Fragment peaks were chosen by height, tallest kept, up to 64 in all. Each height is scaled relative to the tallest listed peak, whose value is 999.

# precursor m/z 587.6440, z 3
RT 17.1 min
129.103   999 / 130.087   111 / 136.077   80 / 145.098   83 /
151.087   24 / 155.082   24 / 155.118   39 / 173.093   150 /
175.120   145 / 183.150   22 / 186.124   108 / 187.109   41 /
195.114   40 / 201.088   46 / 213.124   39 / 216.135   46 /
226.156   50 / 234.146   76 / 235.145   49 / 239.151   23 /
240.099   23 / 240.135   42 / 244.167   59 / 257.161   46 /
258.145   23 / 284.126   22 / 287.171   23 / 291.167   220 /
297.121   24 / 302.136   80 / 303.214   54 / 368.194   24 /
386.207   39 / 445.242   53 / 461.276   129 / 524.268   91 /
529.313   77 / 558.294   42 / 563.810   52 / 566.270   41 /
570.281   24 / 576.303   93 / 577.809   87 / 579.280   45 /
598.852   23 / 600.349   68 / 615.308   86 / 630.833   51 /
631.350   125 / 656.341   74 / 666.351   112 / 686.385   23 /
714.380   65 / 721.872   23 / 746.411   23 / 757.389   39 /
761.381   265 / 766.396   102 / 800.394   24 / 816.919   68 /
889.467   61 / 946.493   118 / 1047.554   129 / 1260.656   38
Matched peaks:
ion	m/z
y1-H2O	129.103
y1-NH3	130.087
TA-CO internal	145.098
TA-H2O internal	155.082
TA internal	173.093
GK internal	186.124
AE internal	201.088
b2-NH3	213.124
y2-H2O	216.135
y2	234.146
GVT-H2O internal	240.135
GVT internal	258.145
TAE-H2O internal	284.126
TGK internal	287.171
y3	291.167
TAE internal	302.136
y9^2	445.242
y5	461.276
y11^2	524.268
b6	558.294
y6	576.303
b7	615.308
y14^2	630.833
y15^2	666.351
a8	686.385
b8	714.380
y16-H2O^2	721.872
y17-H2O^2	757.389
y8	761.381
y17^2	766.396
y18^2	816.919
y9	889.467
y10	946.493
y11	1047.554
y14	1260.656
Assignment: KTAEAGGVTGKGQDGIGSK
Estimated probability: 99%
Other candidates: nothing close
Modifications: none
Chemical formula: C72H125N23O28
Mass error: +2.1 ppm
Source protein: Poly [ADP-ribose] polymerase 1 (PARP1, P09874)
Residues: 87-105
Measured neutral mass: 1759.910 Da

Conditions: Species: Homo sapiens. Digestion of the proteins employed trypsin. The measurements used Q Exactive as the mass spectrometer and HCD for fragmentation.